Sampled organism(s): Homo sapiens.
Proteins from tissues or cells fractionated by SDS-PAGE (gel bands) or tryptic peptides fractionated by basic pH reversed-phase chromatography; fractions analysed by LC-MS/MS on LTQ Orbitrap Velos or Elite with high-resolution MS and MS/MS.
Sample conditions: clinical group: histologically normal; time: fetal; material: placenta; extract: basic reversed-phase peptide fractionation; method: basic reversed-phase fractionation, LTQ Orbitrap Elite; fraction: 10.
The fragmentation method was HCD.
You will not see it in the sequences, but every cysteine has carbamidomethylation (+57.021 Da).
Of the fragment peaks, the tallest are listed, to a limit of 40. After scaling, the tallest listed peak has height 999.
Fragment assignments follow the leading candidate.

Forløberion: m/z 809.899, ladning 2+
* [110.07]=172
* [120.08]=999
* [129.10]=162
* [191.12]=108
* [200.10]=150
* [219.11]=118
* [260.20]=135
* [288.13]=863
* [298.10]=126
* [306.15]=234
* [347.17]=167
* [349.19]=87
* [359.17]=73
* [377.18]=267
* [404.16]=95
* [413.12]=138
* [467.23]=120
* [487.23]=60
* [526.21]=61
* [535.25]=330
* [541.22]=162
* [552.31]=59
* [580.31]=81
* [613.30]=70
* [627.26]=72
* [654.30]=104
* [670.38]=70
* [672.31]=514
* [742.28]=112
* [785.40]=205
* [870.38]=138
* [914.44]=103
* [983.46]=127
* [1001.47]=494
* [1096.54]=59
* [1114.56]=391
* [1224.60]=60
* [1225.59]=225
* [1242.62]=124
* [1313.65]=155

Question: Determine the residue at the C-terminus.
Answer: Leucine or isoleucine (L/I)

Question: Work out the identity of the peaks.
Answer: imm(H) at 110.07; imm(F) at 120.08; internal FA-CO at 191.12; internal AQ at 200.10; internal FA at 219.11; y2 at 260.20; b3-H2O at 288.13; internal HC at 298.10; b3 at 306.15; internal FAQ at 347.17; a4 at 349.19; b4-H2O at 359.17; b4 at 377.18; internal CDK at 404.16; internal HCD at 413.12; internal SELH at 467.23; b5-H2O at 487.23; internal LHCD at 526.21; y4 at 535.25; internal HCDK at 541.22; y10-NH3++ at 613.30; y5-H2O at 654.30; y5 at 672.31; y6 at 785.40; y7 at 914.44; y8-H2O at 983.46; y8 at 1001.47; y9-H2O at 1096.54; y9 at 1114.56; y10-H2O at 1224.60; y10-NH3 at 1225.59; y10 at 1242.62; y11 at 1313.65

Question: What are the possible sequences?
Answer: GTFAQLSELHCDKL (0.99)

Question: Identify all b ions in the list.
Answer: b3 and b4.